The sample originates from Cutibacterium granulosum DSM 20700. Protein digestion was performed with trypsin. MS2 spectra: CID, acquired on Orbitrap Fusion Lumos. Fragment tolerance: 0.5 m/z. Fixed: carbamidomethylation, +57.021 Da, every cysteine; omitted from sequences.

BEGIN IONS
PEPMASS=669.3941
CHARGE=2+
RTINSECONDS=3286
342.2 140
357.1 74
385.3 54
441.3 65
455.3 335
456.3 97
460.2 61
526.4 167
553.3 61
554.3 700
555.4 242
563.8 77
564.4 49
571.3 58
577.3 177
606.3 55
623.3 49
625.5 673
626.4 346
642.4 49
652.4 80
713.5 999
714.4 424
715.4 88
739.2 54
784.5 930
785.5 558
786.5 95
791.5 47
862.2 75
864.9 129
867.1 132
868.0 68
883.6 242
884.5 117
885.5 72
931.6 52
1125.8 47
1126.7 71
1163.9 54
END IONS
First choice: LVELVAPDGGVIR (confidence 0.99)
Molecular formula: C60H104N16O18 | Calculated mass: 1336.7715 Da | Mass error: +1.6 ppm | Matched intensity: 77% | Bonds covered: 6 of 12 | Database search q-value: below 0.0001 | Protein match: Sugar-binding protein (L860_09065, A0A9X5R356) | Location: 761-773 | Order taken from the database: L1-V2, P7-I12
Peaks accounted for:
  713.5 y7
  784.5 y8 +A
  883.6 y9 +V
  1125.8 y11 +EL
  342.2 b3 +LVE
  455.3 b4 +L
  554.3 b5 +V
  625.5 b6 +A
  1163.9 b12
  526.4 a5
  456.3 b4 iso1
  555.4 b5 iso1
  626.4 b6 iso1
  714.4 y7 iso1
  785.5 y8 iso1
  884.5 y9 iso1